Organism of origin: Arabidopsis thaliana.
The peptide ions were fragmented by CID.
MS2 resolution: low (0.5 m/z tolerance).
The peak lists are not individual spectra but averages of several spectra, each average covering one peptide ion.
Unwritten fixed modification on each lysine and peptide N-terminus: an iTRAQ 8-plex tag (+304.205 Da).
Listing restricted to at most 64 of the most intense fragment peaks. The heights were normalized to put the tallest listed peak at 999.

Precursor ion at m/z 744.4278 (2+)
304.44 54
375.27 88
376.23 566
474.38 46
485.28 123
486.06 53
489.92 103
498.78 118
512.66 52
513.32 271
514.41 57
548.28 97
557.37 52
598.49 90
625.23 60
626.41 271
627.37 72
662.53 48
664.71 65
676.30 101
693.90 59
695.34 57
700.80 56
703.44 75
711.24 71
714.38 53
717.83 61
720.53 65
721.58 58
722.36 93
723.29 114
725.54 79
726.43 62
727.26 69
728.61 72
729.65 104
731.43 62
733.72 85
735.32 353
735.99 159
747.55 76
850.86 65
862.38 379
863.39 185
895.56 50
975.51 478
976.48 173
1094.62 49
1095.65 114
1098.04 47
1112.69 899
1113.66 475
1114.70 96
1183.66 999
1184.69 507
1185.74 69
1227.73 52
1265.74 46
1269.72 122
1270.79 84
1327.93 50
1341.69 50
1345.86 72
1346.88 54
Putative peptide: AHLDATTVLSR
Estimated confidence: almost certain
Competing matches: none in contention
Mods: only the fixed ones
Formula: C57[13C]7H110N19[15N]O20
Calculated monoisotopic mass: 1486.8410 Da
Explained intensity: 50%
Residues the ladder does not order: L9-R11
What each peak is: 375.27 [y3], 376.23 [b1], 474.38 [y4], 485.28 [a2], 498.78 [b7-H2O++], 513.32 [b2], 514.41 [b2 iso1], 598.49 [a3], 626.41 [b3], 627.37 [b3 iso1], 676.30 [y6], 723.29 [b4-H2O], 735.32 [prec-H2O++], 747.55 [y7], 862.38 [y8], 863.39 [y8 iso1], 895.56 [b6-H2O], 975.51 [y9], 976.48 [y9 iso1], 1094.62 [y10-H2O], 1095.65 [b8-H2O], 1112.69 [y10]